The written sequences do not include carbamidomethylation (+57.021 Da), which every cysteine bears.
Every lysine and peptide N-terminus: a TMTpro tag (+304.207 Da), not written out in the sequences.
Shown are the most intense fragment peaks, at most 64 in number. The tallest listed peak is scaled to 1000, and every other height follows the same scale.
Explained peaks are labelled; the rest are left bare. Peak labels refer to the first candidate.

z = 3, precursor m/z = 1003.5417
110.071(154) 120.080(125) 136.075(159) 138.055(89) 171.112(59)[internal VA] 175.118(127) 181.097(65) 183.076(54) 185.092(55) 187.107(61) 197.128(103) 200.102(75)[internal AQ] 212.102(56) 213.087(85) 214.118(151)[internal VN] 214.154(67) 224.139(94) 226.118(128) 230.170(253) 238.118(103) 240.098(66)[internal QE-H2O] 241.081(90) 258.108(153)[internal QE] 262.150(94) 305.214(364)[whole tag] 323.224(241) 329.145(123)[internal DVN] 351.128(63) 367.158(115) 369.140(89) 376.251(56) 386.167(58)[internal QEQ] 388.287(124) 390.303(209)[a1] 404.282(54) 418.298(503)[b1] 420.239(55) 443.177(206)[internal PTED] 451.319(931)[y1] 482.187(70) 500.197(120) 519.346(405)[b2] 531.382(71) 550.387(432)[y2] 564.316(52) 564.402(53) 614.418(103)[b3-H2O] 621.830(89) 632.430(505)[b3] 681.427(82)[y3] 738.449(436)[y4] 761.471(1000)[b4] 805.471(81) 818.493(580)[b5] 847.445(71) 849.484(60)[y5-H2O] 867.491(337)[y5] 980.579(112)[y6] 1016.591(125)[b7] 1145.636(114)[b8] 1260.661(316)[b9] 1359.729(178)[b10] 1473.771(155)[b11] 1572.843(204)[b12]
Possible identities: {"ITLEGPTEDVNVAQEQIEGMVK": "99%"}
Precursor error: -0.0 ppm | Explained intensity: 71% | Backbone bonds with an ion: 17 of 21 | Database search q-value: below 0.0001 | Protein match: Vigilin (Hdlbp, Q8VDJ3) | Residues the ladder does not order: P6-T7, A13-Q16

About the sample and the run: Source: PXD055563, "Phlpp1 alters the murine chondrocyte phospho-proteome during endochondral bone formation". This one is from Mus musculus. Conditions of this sample: material: chondrocytes; extract: total protein (unenriched); fraction: 09. Proteins were subjected to digestion with trypsin. Mass spectrometer: Orbitrap Fusion Lumos.